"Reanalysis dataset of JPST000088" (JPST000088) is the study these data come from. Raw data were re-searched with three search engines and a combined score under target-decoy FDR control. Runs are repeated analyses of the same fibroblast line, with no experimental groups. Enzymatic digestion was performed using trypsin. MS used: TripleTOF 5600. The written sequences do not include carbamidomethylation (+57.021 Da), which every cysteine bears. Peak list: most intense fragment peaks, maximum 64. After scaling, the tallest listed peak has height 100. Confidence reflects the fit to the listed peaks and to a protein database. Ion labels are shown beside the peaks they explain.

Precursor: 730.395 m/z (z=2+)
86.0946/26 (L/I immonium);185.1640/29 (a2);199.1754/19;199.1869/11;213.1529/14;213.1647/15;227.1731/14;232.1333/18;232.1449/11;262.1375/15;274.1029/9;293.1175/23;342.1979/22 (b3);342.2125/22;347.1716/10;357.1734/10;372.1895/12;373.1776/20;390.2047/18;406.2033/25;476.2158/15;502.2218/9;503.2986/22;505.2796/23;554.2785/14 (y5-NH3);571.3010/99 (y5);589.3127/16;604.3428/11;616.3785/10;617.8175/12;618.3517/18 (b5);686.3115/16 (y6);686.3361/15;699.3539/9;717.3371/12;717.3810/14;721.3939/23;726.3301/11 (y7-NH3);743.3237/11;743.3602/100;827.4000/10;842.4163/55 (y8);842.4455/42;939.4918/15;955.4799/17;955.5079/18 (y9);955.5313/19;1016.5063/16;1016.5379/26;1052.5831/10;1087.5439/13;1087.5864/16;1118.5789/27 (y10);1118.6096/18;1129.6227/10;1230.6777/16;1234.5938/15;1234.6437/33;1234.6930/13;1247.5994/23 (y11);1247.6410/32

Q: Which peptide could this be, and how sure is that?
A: IVEYLVGDGPQNR [0.99]

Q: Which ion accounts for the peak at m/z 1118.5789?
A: m/z 1118.5789: y10, the last 10 residues (YLVGDGPQNR), charge 1+.

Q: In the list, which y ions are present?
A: y5, y6, y8, y9, y10 and y11.